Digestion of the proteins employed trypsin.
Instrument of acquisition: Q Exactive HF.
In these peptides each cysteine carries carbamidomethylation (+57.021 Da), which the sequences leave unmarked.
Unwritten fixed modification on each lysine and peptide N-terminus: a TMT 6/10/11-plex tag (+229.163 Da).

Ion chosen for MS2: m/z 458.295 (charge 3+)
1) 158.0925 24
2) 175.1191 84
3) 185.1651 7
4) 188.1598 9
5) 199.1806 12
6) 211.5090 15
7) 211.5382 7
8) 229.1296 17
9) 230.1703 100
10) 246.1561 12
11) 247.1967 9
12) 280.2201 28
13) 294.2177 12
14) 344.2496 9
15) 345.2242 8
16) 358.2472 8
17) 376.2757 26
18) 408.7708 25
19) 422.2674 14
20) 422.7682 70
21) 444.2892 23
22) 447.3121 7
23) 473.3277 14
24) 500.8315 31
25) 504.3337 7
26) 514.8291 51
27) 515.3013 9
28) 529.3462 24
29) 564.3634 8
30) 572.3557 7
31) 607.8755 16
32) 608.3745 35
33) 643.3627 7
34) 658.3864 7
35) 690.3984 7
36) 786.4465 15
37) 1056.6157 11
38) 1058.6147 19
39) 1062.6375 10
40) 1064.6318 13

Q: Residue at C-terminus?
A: That is arginine (R).

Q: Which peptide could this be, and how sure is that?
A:
* KQEALVAR (very strong, 99%)

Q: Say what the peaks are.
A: 158.09 = y1-NH3, 175.12 = y1, 229.13 = y2-NH3, 230.17 = whole tag, 246.16 = y2, 294.22 = b1 2+, 345.22 = y3, 358.25 = b2 2+, 422.77 = b3 2+, 514.83 = b5 2+, 529.35 = y5, 564.36 = b6 2+, 658.39 = y6, 786.45 = y7

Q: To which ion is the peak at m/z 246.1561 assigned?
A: m/z 246.1561 is due to y2, that is, the last 2 residues (AR), charge 1+.